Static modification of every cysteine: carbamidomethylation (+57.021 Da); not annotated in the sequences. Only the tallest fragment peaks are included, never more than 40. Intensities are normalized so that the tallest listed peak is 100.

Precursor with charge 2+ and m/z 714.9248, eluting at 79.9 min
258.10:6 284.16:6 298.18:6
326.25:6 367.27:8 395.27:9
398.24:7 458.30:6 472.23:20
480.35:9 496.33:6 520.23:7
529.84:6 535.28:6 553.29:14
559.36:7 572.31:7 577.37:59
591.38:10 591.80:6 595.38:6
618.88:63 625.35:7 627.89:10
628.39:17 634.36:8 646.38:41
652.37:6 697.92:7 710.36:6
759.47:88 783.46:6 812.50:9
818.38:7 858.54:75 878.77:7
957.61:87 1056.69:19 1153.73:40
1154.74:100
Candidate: SSTPVVVLSTILGR (99%)
PTMs: none | Formula: C63H113N17O20 | Theoretical neutral mass: 1427.8348 Da | Precursor error: +0.2 ppm | Intensity explained: 69% | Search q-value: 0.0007 | Termini: one end was not made by the enzyme | Residues the ladder does not order: I11-R14
Fragment ions:
258.10:6[?] 284.16:6[?] 298.18:6[TPV internal]
326.25:6[?] 367.27:8[?] 395.27:9[PVVV internal]
398.24:7[?] 458.30:6[y4] 472.23:20[b5]
480.35:9[?] 496.33:6[?] 520.23:7[?]
529.84:6[?] 535.28:6[?] 553.29:14[b6-H2O]
559.36:7[y5] 572.31:7[?] 577.37:59[y11++]
591.38:10[?] 591.80:6[?] 595.38:6[PVVVLS internal]
618.88:63[y12-H2O++] 625.35:7[?] 627.89:10[y12++]
628.39:17[?] 634.36:8[?] 646.38:41[y6]
652.37:6[b7-H2O] 697.92:7[?] 710.36:6[?]
759.47:88[y7] 783.46:6[b8] 812.50:9[?]
818.38:7[?] 858.54:75[y8] 878.77:7[?]
957.61:87[y9] 1056.69:19[y10] 1153.73:40[y11]
1154.74:100[?]

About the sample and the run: The biological material was derived from Flavobacterium johnsoniae. Recorded for this sample: medium: CYE medium. Proteins were cut into peptides with trypsin. The instrument was timsTOF Pro.